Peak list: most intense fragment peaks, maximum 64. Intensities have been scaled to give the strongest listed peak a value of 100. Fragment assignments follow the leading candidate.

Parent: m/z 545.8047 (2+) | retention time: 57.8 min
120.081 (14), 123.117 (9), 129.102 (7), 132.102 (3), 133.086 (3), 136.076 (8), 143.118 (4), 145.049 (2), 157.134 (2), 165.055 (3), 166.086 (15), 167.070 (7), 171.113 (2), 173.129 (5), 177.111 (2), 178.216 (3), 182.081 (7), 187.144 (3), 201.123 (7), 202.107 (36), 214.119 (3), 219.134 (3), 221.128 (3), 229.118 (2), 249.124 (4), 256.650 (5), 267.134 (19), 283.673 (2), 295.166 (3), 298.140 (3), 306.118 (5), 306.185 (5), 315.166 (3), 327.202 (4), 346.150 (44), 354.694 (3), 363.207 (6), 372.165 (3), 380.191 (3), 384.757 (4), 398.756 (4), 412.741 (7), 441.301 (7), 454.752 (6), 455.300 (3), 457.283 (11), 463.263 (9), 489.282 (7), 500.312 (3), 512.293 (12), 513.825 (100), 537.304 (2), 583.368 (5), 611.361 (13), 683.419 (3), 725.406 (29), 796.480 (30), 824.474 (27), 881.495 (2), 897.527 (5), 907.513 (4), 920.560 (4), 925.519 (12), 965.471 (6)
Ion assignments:
166.09: y1 +F
267.13: y2 +T
512.29: b4
256.65: b4++
611.36: b5 +V
306.19: b5++
725.41: b6 +N
363.21: b6++
824.47: b7 +V
412.74: b7++
925.52: b8 +T
463.26: b8++
249.12: y2-H2O
354.69: b6-NH3++
907.51: b8-H2O
454.75: b8-NH3++
583.37: a5
796.48: a7
897.53: a8
315.17: internal NVT
120.08: imm(F)
Sequence: RLNQVNVTF
Reliability: firm
Modified residues: none; Chemical formula: C48H79N15O14; Theoretical neutral mass: 1089.5931 Da; Share of listed intensity explained: 40%; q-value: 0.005; From protein: ATP-sensitive inward rectifier potassium channel 10 (KCNJ10, P78508); Residues: 230-238; Protein's organism: Homo sapiens; Precursor neutral mass: 1089.595 Da; Residues the ladder does not order: R1-Q4

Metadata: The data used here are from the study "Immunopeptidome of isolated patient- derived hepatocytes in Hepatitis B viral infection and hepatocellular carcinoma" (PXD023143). The sample comes from Homo sapiens. The study maps HLA class I peptides presented by primary hepatocytes isolated from liver tissue of patients with HBV infection and/or hepatocellular carcinoma, to find HBV-derived and tumour-associated antigen peptides for immunotherapy. Hepatocytes from tumour-free and tumour tissues were isolated without perfusion, HLA-I complexes were immunoprecipitated, and the eluted peptides were identified by LC-MS/MS. Experimental condition: extract: HLA-I bound peptides (immunoprecipitation). The peptides were not produced by a protease digestion step. Spectra were recorded on Orbitrap Fusion Lumos using HCD fragmentation.